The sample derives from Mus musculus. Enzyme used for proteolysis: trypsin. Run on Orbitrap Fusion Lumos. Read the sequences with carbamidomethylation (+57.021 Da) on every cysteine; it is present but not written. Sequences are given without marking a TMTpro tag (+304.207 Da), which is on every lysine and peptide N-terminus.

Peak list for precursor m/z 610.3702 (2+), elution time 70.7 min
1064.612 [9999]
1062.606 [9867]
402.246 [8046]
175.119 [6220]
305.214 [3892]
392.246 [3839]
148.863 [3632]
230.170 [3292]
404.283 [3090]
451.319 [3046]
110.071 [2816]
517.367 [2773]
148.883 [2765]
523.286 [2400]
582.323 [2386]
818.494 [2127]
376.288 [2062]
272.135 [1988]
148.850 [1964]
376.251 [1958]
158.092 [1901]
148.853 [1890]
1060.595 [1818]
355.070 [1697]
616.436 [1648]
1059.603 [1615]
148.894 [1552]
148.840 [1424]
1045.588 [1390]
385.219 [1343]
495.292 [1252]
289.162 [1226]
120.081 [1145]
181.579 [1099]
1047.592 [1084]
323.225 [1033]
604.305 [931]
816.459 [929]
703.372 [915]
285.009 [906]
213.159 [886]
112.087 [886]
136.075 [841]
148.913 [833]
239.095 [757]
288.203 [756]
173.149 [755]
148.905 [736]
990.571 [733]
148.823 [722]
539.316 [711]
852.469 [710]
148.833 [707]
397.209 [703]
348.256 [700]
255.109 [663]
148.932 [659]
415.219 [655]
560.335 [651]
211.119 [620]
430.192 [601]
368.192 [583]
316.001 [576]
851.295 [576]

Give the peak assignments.
* 402.25 = y3+
* 175.12 = y1+
* 305.21 = intact tag
* 404.28 = b1+
* 517.37 = b2+
* 818.49 = b5+
* 376.29 = a1+
* 272.14 = y2-NH3+
* 158.09 = y1-NH3+
* 616.44 = b3+
* 385.22 = y3-NH3+
* 289.16 = y2+
* 604.31 = y5+
* 816.46 = y7+
* 703.37 = y6+
* 112.09 = R-NH3 immonium
* 415.22 = int LVSD
* 430.19 = int SDLN

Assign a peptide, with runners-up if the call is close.
VLVSDLNR
How sure: 99%

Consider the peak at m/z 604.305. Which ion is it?
You are looking at y5+ at m/z 604.305, which corresponds to the last 5 residues (SDLNR), charge 1+.

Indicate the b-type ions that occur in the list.
b1, b2, b3 and b5.

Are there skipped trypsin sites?
Missed cleavages: none.

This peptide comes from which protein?
Golgin A2 (Golga2, A0A6I8MX07), residues 76 to 83.